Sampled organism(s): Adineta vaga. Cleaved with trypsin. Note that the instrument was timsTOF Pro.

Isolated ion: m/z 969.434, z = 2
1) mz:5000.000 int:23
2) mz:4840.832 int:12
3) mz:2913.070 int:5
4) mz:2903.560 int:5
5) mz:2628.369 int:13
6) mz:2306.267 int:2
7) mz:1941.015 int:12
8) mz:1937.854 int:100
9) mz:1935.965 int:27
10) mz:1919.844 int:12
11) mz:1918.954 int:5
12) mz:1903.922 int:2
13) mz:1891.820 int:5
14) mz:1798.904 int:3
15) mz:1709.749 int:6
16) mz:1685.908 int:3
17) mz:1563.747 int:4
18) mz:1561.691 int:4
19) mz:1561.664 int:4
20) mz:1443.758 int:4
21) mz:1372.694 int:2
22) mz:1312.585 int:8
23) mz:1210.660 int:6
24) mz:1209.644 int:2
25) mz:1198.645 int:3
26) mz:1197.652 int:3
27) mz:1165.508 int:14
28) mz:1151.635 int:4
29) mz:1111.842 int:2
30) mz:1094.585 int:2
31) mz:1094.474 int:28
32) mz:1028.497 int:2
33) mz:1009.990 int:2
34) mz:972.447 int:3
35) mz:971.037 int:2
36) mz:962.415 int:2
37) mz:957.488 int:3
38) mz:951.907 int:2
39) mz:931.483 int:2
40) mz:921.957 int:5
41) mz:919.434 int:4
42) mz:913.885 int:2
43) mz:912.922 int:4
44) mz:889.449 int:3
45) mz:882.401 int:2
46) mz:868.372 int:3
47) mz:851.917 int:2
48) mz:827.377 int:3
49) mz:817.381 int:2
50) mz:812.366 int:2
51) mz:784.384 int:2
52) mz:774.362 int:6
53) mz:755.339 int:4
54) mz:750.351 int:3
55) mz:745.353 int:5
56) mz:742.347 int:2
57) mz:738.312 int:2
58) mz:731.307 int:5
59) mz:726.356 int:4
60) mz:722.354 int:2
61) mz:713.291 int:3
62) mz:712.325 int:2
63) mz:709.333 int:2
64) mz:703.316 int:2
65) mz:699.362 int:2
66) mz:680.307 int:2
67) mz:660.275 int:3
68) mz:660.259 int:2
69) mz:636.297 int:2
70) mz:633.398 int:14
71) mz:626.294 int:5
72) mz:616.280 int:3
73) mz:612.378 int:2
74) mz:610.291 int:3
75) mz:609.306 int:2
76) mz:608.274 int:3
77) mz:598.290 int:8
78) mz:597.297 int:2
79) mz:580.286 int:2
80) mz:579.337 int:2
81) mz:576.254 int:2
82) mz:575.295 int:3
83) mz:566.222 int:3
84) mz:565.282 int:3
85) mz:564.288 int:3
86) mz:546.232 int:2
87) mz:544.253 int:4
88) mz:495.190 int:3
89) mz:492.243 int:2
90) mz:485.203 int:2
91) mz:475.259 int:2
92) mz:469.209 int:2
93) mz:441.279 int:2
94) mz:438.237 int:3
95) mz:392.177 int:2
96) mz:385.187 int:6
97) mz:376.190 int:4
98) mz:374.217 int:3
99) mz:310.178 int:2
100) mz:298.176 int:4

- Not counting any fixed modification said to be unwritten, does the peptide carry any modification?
  Yes: carbamidomethylation on C10.

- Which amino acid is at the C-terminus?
  Lysine, symbol K.

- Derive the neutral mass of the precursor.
  With 1.00728 as the proton mass, (m/z − 1.00728) × 2 = 1936.853 Da.

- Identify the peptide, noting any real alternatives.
  IDFSYFAPDC(cam)FHFSGK
Match confidence: 99%

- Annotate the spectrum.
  [(376.19, "b3"), (438.24, "y4"), (575.30, "y5"), (598.29, "a5"), (608.27, "b5-H2O"), (626.29, "b5"), (722.35, "y6"), (738.31, "y12^2"), (755.34, "b6-H2O"), (882.40, "y7"), (1094.47, "y9"), (1165.51, "y10"), (1312.59, "y11"), (1709.75, "y14"), (1937.85, "precursor")]